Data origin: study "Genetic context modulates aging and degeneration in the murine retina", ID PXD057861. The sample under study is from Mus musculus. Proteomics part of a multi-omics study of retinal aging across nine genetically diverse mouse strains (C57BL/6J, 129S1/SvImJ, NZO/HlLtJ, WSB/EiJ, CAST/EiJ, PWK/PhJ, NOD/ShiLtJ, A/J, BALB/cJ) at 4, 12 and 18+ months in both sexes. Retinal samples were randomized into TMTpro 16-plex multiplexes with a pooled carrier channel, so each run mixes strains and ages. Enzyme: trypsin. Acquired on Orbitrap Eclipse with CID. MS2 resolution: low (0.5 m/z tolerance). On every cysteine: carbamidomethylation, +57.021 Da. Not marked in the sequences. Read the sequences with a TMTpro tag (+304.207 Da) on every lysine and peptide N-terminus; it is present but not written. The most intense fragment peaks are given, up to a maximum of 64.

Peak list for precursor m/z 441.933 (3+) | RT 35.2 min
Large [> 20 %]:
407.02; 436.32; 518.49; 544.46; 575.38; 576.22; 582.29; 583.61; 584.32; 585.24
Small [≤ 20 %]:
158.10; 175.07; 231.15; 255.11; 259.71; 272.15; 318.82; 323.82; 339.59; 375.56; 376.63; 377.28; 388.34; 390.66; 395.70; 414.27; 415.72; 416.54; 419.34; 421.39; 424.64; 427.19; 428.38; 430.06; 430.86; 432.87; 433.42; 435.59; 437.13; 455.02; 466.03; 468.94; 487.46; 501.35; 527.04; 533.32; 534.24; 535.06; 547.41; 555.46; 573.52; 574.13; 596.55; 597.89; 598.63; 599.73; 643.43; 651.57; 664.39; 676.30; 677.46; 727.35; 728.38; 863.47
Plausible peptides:
* RGYVGVVNR | 0.99
Calculated mass: 1322.7744 Da; Share of listed intensity explained: 23%; Cleavages seen: 6 of 8; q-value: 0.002; Protein match: Dynamin-3 (Dnm3, Q8BZ98); Organism: Mus musculus; Observed mass: 1322.777 Da
Matched peaks: precursor-18^3 = 436.32, b8^2 = 575.38, b2 or b7^2 = 518.49, y5 = 544.46, b6^2 = 468.94, b3-17 = 664.39, y1 = 175.07, y3 = 388.34, b5^2 = 419.34, y8 = 863.47, y4 = 487.46, a1 = 433.42, y6 = 643.43